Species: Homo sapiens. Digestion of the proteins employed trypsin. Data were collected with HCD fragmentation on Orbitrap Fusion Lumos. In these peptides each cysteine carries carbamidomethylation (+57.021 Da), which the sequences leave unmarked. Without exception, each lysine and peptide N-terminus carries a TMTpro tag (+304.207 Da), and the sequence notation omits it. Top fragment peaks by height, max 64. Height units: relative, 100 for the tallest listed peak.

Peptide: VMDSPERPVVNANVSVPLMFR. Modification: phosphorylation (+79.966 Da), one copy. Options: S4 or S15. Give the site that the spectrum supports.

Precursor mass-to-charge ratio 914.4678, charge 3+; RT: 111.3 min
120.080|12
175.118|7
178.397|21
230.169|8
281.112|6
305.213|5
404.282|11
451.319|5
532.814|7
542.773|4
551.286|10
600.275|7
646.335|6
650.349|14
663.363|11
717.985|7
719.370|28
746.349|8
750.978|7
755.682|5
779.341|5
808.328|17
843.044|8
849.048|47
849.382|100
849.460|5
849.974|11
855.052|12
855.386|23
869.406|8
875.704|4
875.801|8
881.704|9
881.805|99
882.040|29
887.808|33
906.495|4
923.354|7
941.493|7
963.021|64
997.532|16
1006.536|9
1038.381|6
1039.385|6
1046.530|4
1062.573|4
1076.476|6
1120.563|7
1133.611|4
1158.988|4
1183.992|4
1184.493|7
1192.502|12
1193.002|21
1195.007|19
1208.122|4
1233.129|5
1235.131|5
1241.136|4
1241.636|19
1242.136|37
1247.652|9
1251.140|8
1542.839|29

S4, not S15, is consistent with y15(2+) at 849.974, y17(2+) at 963.021 and y14 at 1542.839. The peptide is VMDS[+79.9663]PERPVVNANVSVPLMFR; the site is S4.

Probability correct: 0.99
Annotated peaks:
mz,ion
120.080,imm(F)
175.118,y1
305.213,tag ion
404.282,b1
551.286,b7-H3PO4(2+)
600.275,b7(2+)
646.335,y5-NH3
650.349,b3
663.363,y5
719.370,b4-H3PO4
849.460,y7
849.974,y15(2+)
881.805,precursor-H3PO4(3+)
941.493,b15-H3PO4(2+)
963.021,y17(2+)
997.532,y18-H3PO4(2+)
1046.530,y18(2+)
1062.573,y9
1120.563,y20-H3PO4(2+)
1133.611,y10
1247.652,y11
1542.839,y14